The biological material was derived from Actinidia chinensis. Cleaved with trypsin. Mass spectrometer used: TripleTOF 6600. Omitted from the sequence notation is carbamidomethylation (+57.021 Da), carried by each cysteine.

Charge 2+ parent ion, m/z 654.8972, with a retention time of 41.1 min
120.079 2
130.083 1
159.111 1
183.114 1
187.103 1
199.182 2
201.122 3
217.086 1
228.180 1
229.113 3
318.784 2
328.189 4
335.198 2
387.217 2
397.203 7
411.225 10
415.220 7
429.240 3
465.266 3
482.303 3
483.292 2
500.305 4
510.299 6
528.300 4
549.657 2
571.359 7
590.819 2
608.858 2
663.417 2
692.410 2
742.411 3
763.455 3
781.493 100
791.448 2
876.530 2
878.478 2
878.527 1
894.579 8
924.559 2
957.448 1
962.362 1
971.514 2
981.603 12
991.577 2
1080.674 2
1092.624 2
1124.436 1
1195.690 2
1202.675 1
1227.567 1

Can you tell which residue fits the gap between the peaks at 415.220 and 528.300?
Taking the difference yields 113.080, in agreement with leucine or isoleucine (L/I), residue mass 113.084.

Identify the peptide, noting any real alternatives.
LDVSLPLPSVLR
Est. probability: 99%

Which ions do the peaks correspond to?
201.122 a2+; 328.189 b3+; 397.203 b4-H2O+; 415.220 b4+; 482.303 y9-H2O++; 500.305 a5+; 510.299 b5-H2O+; 528.300 b5+; 571.359 y5+; 781.493 y7+; 894.579 y8+; 981.603 y9+; 1080.674 y10+; 1195.690 y11+

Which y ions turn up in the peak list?
y5, y7, y8, y9, y10 and y11.

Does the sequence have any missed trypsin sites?
None.

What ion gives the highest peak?
The identity of the m/z 781.493 peak is y7+: the last 7 residues (PLPSVLR), charge 1+.